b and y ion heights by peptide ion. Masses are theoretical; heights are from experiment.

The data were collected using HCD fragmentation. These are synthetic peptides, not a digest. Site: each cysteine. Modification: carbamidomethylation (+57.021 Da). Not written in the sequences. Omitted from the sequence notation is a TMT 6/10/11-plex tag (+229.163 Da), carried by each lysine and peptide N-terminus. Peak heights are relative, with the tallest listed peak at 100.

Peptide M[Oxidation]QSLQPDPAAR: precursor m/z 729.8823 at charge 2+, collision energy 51
175.119	42	y1
246.156	5	y2
317.193	3	y3
377.206	2	b1
414.246	100	y4
505.264	1	b2
592.296	2	b3
626.326	1	y6
867.468	1	y8

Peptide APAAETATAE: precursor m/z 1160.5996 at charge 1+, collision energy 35
148.060	1	y1
219.098	2	y2
301.207	100	b1
320.145	2	y3
398.260	13	b2
469.297	38	b3
492.230	1	y5
540.334	35	b4
669.377	51	b5
770.425	32	b6
841.462	20	b7
860.400	4	y9
942.509	13	b8
1013.547	3	b9

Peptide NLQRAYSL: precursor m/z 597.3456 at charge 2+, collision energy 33
132.102	23	y1
219.134	86	y2
344.213	60	b1
371.232	100	b4^2+
382.197	10	y3
406.751	35	b5^2+
457.297	44	b2
488.282	68	b6^2+
531.798	85	b7^2+
585.356	44	b3
609.336	11	y5
737.394	21	y6
850.478	25	y7
975.557	6	b6